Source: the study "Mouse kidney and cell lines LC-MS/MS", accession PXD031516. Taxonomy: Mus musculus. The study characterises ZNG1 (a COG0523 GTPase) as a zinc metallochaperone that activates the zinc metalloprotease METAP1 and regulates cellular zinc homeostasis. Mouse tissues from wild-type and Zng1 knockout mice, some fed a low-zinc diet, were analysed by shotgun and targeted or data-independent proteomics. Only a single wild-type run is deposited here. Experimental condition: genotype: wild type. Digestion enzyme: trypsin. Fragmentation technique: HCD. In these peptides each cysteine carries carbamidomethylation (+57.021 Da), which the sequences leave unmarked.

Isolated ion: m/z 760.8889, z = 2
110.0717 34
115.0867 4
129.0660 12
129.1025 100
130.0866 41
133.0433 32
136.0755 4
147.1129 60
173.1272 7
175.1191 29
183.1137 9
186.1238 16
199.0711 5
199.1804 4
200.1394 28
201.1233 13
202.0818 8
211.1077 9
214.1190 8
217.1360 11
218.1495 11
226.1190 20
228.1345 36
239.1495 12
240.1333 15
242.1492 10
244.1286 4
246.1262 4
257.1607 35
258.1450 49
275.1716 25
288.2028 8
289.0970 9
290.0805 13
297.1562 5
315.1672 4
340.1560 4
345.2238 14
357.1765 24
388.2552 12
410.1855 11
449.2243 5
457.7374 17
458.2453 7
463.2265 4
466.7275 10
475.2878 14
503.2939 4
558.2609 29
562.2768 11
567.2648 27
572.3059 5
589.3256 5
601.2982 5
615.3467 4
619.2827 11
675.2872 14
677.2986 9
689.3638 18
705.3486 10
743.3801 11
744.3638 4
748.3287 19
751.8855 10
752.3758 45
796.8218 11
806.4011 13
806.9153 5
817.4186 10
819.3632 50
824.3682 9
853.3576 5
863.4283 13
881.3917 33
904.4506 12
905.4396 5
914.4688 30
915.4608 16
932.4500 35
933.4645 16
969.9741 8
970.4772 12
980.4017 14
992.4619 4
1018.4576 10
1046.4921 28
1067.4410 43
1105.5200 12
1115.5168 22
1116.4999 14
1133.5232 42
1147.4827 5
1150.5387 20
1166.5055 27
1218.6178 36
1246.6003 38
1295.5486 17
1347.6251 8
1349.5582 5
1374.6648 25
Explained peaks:
147.1129	y1
275.1716	y2
388.2552	y3
475.2878	y4
589.3256	y5
619.2827	b5
748.3287	b6
819.3632	b7
410.1855	b7²⁺
932.4500	b8
466.7275	b8²⁺
1046.4921	b9
1133.5232	b10
567.2648	b10²⁺
1246.6003	b11
1374.6648	b12
129.1025	y1-H2O
130.0866	y1-NH3
257.1607	y2-H2O
258.1450	y2-NH3
572.3059	y5-NH3
1115.5168	b10-H2O
1116.4999	b10-NH3
558.2609	b10-H2O²⁺
904.4506	a8
1218.6178	a11
751.8855	parent-H2O²⁺
752.3758	parent-NH3²⁺
297.1562	internal-LNS-H2O
315.1672	internal-LNS
Leading candidate: REFGEEALNSLQK - very high, 99%
PTMs: none
Backbone bonds with an ion: 8 of 12
Taxon: Mus musculus
Measured neutral mass: 1519.763 Da
Stretches of unproven order: R1-E5